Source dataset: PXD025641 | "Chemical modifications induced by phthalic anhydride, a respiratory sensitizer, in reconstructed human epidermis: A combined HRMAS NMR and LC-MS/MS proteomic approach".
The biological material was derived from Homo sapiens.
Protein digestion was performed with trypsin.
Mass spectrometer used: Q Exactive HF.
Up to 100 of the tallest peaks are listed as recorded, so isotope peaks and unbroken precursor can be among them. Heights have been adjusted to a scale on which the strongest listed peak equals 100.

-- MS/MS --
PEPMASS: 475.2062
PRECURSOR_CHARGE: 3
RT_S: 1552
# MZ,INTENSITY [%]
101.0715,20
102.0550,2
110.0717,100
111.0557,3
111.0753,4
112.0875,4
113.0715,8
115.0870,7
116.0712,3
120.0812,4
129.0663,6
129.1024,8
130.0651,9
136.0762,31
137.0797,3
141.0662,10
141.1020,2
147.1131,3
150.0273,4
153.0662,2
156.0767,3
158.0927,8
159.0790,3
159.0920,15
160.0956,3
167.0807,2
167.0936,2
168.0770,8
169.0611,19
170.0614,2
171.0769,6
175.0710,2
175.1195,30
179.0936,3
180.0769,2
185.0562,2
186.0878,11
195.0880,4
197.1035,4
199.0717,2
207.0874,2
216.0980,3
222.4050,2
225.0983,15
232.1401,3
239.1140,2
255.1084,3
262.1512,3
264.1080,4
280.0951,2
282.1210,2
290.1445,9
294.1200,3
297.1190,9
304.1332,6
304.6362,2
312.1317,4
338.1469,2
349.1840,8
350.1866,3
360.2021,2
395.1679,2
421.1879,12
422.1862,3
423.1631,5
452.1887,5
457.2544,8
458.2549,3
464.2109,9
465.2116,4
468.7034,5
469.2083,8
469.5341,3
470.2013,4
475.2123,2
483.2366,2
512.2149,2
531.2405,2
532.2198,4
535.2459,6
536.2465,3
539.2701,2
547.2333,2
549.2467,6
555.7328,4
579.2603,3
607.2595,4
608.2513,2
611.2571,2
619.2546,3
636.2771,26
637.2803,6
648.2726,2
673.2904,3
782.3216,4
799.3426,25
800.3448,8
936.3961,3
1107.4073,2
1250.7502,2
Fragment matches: 110.07 = immonium H, 136.08 = immonium Y, 175.12 = y1, 636.28 = y5, 799.34 = y6, 101.07 = a1, 169.06 = b2-NH3, 225.10 = internal SH, 421.19 = y3, 186.09 = b2, 290.14 = y2, 297.12 = b3-NH3, 158.09 = a2, 469.21 = parent-H2O^3, 800.34 = y6+i, 168.08 = b2-H2O, 637.28 = y5+i, 549.25 = y4, 304.13 = b6-H2O^2, 468.70 = y7^2, 607.26 = b6-H2O, 532.22 = y4-NH3, 555.73 = y9^2, 111.08 = immonium H+i, 112.09 = immonium R-NH3, 782.32 = y6-NH3, 470.20 = b5-H2O, 197.10 = internal SH-CO, 312.13 = internal SSH, 469.53 = parent-NH3^3, 294.12 = internal SSH-H2O, 216.10 = internal QS, 137.08 = immonium Y+i, 619.25 = y5-NH3, 936.40 = y7, 611.26 = y10-NH3^2, 512.21 = y8^2, 608.25 = b6-NH3, 648.27 = y11^2, 207.09 = internal SH-H2O, 304.64 = b6-H2O^2+i, 175.07 = internal SS, 531.24 = y4-H2O
Plausible peptides:
#1 QGQSSHYSQMDR [very high, 99%]
Calculated mass: 1422.5946 Da
Error: +1.5 ppm
Matched intensity: 66%
Taxon: Homo sapiens
Neutral mass: 1422.597 Da
Stretches of unproven order: none